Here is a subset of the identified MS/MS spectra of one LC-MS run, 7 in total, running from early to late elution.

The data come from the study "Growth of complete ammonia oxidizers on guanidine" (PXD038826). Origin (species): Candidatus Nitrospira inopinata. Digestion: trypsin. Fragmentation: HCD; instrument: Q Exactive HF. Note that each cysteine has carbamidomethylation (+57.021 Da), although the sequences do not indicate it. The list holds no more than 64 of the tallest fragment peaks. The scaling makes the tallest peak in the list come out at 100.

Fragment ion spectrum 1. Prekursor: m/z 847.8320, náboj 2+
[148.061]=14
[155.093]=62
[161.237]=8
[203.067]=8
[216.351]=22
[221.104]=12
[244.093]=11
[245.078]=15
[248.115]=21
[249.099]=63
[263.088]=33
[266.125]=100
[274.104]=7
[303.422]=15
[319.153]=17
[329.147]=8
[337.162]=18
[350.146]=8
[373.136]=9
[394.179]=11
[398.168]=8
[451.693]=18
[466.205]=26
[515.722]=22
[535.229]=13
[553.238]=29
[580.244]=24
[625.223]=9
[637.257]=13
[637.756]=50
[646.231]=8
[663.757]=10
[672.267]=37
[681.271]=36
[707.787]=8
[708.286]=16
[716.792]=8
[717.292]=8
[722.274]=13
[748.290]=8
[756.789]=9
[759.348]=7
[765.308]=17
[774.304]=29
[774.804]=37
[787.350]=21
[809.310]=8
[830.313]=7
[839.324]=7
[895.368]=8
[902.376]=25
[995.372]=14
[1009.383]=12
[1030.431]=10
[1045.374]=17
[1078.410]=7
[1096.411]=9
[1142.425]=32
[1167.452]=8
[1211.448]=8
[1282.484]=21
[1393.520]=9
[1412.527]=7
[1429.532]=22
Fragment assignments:
y1: 148.06
y2: 263.09
y9: 1045.37
y10: 1142.43
y13: 1429.53
b2: 266.13
b3: 337.16
b4: 466.21
b5: 553.24
b7: 787.35
b7^2: 394.18
b8: 902.38
b8^2: 451.69
b9: 1030.43
b9^2: 515.72
b10^2: 580.24
b11^2: 637.76
b12^2: 681.27
b13^2: 716.79
b14^2: 774.30
y2-H2O: 245.08
y11-H2O: 1211.45
b2-H2O: 248.12
b2-NH3: 249.10
b3-H2O: 319.15
b5-H2O: 535.23
b12-H2O^2: 672.27
b13-H2O^2: 707.79
parent-NH3^2: 839.32
DS internal: 203.07
DQ internal: 244.09
DSA internal: 274.10
QAE internal: 329.15
PHD internal: 350.15
DQE internal: 373.14
PHDQED internal: 722.27
b13^2 iso1: 717.29
b14^2 iso1: 774.80
First choice: HQAESPHDQEDSADE (99%)
Elemental formula: C66H95N21O32
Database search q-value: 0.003
Taxon: Candidatus Nitrospira

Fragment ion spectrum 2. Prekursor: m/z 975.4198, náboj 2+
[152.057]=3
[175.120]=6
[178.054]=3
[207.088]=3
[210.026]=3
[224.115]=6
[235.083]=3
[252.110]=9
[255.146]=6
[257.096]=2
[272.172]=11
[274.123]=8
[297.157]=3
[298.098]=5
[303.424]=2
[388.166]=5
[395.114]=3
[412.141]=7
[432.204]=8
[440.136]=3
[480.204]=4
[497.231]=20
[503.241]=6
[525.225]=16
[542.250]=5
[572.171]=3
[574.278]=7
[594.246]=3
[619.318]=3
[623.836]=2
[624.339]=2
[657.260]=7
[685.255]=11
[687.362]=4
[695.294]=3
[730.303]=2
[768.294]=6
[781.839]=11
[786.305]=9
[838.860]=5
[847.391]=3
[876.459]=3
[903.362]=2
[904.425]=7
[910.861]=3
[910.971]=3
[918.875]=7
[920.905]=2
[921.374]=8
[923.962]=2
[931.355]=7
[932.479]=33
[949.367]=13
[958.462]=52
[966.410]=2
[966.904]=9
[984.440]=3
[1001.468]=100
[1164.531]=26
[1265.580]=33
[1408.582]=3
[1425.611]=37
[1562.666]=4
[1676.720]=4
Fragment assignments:
y1: 175.12
y2: 272.17
y3: 432.20
y4: 503.24
y5: 574.28
y6: 687.36
y7: 847.39
y9: 1001.47
y10: 1164.53
y11: 1265.58
y12: 1425.61
y13: 1562.67
y13^2: 781.84
y14: 1676.72
y14^2: 838.86
y15^2: 918.88
b2: 274.12
b3: 388.17
b4: 525.23
b5: 685.26
b6: 786.31
b7: 949.37
y2-NH3: 255.15
y9-NH3: 984.44
y12-NH3: 1408.58
b6-H2O: 768.29
b7-H2O: 931.36
a4: 497.23
a5: 657.26
a7: 921.37
parent-H2O^2: 966.41
parent-NH3^2: 966.90
NH-CO internal: 224.12
NH internal: 252.11
HC internal: 298.10
CNH internal: 412.14
CNHC internal: 572.17
First choice: ICNHCTYPGCLAACPR (99%)
Elemental formula: C79H124N26O24S4
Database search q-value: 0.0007
Taxon: Candidatus Nitrospira

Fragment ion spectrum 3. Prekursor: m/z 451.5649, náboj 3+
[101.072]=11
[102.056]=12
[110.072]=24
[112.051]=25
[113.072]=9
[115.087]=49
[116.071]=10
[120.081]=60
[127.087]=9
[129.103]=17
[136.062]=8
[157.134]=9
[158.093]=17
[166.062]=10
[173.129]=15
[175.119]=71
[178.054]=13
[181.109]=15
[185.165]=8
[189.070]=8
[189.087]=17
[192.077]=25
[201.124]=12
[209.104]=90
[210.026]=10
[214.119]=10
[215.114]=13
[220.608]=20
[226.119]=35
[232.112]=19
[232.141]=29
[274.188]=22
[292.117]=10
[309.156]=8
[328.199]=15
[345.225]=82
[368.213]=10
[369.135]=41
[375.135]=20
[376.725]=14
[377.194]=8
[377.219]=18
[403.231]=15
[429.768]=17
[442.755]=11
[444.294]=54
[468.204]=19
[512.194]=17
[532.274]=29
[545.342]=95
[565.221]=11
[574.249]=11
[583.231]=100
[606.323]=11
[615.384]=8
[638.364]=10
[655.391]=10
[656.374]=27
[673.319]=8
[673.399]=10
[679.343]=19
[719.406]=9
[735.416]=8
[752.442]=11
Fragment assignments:
y1: 175.12
y2: 232.14
y3: 345.23
y4: 444.29
y5: 545.34
y6: 673.40
b2: 209.10
b3: 369.14
b4: 468.20
b5: 583.23
b5^2: 292.12
y1-NH3: 158.09
y2-NH3: 215.11
y3-NH3: 328.20
y6-H2O: 655.39
y6-NH3: 656.37
y7-H2O: 752.44
y7-H2O^2: 376.73
y7-NH3^2: 377.22
b5-H2O: 565.22
a2: 181.11
TV-CO internal: 173.13
TV internal: 201.12
PQ internal: 226.12
CVD internal: 375.14
HCVD internal: 512.19
Imm-Q: 101.07
Imm-H: 110.07
First choice: AHCVDPQTVLGR (99%)
Elemental formula: C56H93N19O18S
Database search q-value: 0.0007
Taxon: Candidatus Nitrospira

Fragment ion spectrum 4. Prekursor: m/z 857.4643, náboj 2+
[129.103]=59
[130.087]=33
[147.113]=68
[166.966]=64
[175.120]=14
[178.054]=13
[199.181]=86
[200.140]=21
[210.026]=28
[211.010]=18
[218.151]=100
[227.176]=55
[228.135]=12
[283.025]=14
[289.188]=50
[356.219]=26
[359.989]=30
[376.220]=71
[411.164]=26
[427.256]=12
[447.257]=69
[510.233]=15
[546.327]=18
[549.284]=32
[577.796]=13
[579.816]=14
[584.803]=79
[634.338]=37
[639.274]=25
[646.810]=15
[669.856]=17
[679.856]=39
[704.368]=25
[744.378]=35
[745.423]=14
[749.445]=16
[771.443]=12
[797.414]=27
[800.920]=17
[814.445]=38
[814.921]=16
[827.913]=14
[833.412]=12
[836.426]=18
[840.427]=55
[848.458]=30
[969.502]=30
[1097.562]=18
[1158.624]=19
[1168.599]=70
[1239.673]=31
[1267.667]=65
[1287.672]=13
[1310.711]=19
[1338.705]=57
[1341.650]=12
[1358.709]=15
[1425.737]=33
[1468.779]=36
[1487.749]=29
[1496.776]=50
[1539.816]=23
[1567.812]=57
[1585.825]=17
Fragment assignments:
y1: 147.11
y2: 218.15
y3: 289.19
y4: 376.22
y5: 447.26
y6: 546.33
y8: 745.42
y12: 1158.62
y12^2: 579.82
y13: 1287.67
y14: 1358.71
y14^2: 679.86
y15: 1487.75
y15^2: 744.38
y16^2: 800.92
b2: 227.18
b3: 356.22
b4: 427.26
b9: 969.50
b10: 1097.56
b10^2: 549.28
b11: 1168.60
b11^2: 584.80
b12: 1267.67
b12^2: 634.34
b13: 1338.71
b13^2: 669.86
b14: 1425.74
b15: 1496.78
b16: 1567.81
y1-H2O: 129.10
y1-NH3: 130.09
y2-H2O: 200.14
b14-H2O^2: 704.37
a2: 199.18
a12: 1239.67
a13: 1310.71
a15: 1468.78
a16: 1539.82
parent-H2O^2: 848.46
First choice: LIEAEAARDQAVASAAK (99%)
Elemental formula: C72H124N22O26
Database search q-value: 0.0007
Taxon: Candidatus Nitrospira

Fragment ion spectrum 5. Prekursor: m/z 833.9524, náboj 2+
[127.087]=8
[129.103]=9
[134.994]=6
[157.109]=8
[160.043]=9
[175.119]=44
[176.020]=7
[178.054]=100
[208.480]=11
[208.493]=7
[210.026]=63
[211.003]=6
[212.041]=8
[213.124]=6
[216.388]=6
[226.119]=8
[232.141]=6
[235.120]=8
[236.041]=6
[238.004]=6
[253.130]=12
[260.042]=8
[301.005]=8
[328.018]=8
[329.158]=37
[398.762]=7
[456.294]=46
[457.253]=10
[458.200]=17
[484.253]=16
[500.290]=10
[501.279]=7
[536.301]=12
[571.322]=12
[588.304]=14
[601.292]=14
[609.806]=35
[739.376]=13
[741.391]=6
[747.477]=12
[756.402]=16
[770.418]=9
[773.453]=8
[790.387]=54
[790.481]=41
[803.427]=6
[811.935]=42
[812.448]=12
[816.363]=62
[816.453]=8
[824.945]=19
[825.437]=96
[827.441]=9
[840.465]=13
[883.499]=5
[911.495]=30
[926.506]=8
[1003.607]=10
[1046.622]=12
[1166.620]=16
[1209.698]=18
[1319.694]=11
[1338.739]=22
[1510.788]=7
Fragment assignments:
y1: 175.12
y4: 501.28
y7: 756.40
y8: 827.44
y9: 926.51
y12: 1209.70
y13: 1338.74
y15: 1510.79
b3: 329.16
b4: 458.20
b7: 741.39
b8: 840.47
b9: 911.50
b12: 1166.62
y1-H2O: 157.11
y4-NH3: 484.25
y7-NH3: 739.38
a9: 883.50
parent-H2O^2: 824.95
parent-NH3^2: 825.44
APG internal: 226.12
First choice: RGDEGLIVAPGTPQTR (99%)
Elemental formula: C70H119N23O24
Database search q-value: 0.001
Taxon: Candidatus Nitrospira

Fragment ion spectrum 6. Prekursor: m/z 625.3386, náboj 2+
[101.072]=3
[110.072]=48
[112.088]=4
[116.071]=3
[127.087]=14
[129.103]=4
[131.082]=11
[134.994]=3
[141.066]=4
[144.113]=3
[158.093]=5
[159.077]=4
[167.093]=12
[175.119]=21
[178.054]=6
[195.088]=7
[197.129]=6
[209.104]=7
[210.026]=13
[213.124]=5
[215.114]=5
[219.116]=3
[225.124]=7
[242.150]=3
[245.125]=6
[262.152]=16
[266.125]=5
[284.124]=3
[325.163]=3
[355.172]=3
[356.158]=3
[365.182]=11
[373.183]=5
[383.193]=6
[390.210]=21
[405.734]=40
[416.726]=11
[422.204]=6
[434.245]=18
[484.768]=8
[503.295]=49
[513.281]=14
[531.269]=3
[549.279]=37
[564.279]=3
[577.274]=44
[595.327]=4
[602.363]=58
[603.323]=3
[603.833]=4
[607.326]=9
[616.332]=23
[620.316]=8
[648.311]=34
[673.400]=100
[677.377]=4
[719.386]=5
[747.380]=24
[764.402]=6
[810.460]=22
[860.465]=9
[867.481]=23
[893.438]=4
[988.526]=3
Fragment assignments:
y1: 175.12
y2: 262.15
y3: 390.21
y4: 503.30
y5: 602.36
y6: 673.40
y7: 810.46
y7^2: 405.73
y8: 867.48
y8^2: 434.25
y9^2: 484.77
y10^2: 513.28
b2: 225.12
b4: 383.19
b6: 577.27
b7: 648.31
b8: 747.38
b9: 860.47
b10: 988.53
y1-NH3: 158.09
y2-NH3: 245.13
y3-NH3: 373.18
b4-H2O: 365.18
b5-H2O: 422.20
a2: 197.13
a6: 549.28
a7: 620.32
a8: 719.39
parent-H2O^2: 616.33
GT-CO internal: 131.08
GT-H2O internal: 141.07
GT internal: 159.08
GH-CO internal: 167.09
GH internal: 195.09
HA internal: 209.10
LQ internal: 242.15
GHA internal: 266.13
Imm-Q: 101.07
Imm-H: 110.07
Imm-R-NH3: 112.09
First choice: (pyro)-QLGTGHAVLQSR (99%)
Elemental formula: C53H88N18O17
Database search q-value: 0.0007
Taxon: Candidatus Nitrospira

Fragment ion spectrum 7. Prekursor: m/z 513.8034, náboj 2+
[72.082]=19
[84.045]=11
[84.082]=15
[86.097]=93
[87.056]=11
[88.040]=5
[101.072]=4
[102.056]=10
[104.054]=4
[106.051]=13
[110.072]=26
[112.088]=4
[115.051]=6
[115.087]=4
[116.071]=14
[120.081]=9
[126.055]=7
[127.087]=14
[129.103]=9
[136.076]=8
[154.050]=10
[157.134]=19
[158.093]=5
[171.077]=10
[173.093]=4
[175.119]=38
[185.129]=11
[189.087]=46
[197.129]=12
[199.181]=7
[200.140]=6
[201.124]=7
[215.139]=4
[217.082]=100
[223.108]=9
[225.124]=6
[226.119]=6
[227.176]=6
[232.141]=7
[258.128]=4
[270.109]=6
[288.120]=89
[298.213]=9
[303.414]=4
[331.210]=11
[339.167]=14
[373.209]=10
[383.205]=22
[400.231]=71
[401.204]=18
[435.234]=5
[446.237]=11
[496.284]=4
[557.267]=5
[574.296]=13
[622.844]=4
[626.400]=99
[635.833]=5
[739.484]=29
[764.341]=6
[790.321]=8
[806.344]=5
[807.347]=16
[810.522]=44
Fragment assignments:
y1: 175.12
y3: 400.23
y5: 626.40
y6: 739.48
y7: 810.52
b2: 217.08
b3: 288.12
b4: 401.20
y1-NH3: 158.09
y3-NH3: 383.21
b3-H2O: 270.11
a2: 189.09
a4: 373.21
AI-CO internal: 157.13
AI internal: 185.13
IL-CO internal: 199.18
PQ internal: 226.12
IL internal: 227.18
AIL internal: 298.21
Imm-E-H2O: 84.05
Imm-L/I: 86.10
Imm-Q: 101.07
Imm-E: 102.06
Imm-R-NH3: 112.09
First choice: SEAILIPQR (99%)
Elemental formula: C45H79N13O14
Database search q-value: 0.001
Taxon: Candidatus Nitrospira